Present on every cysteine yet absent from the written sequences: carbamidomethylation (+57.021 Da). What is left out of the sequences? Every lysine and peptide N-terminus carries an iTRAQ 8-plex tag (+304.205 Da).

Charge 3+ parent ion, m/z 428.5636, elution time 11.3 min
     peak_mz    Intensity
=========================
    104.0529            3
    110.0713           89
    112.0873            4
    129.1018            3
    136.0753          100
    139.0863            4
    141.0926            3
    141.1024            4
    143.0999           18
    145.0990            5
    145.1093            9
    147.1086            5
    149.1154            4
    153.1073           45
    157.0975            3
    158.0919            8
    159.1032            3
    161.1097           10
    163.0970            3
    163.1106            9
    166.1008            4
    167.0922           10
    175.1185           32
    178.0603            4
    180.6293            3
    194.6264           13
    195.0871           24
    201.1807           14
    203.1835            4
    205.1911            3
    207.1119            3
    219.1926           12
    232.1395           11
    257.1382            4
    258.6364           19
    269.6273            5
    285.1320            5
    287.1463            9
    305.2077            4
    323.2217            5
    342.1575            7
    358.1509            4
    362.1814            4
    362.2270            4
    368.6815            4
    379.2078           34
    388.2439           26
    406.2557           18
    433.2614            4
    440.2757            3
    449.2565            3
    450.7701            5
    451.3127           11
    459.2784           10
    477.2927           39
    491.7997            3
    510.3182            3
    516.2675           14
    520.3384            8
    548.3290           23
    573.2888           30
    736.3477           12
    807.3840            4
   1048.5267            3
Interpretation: TAAYGHFGR
Confidence: 0.99
Chemical formula: C51[13C]7H86N17[15N]O15; Calculated mass: 1282.6725 Da; Error: -2.8 ppm; Share of listed intensity explained: 66%; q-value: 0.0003; Neutral mass: 1282.669 Da
Fragment ions: imm H at 110.0713, imm R-NH3 at 112.0873, imm Y at 136.0753, y1-NH3+ at 158.0919, int GH-CO at 167.0922, y1+ at 175.1185, int GH at 195.0871, y2+ at 232.1395, int HF-CO at 257.1382, y4++ at 258.6364, int HF at 285.1320, y5++ at 287.1463, int GHF at 342.1575, int YGH at 358.1509, y3-NH3+ at 362.1814, y6++ at 368.6815, y3+ at 379.2078, b1+ at 406.2557, b2-H2O+ at 459.2784, b2+ at 477.2927, y4+ at 516.2675, a3+ at 520.3384, b3+ at 548.3290, y5+ at 573.2888, y6+ at 736.3477, y7+ at 807.3840

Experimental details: Digested with trypsin. For these measurements the instrument was Q Exactive.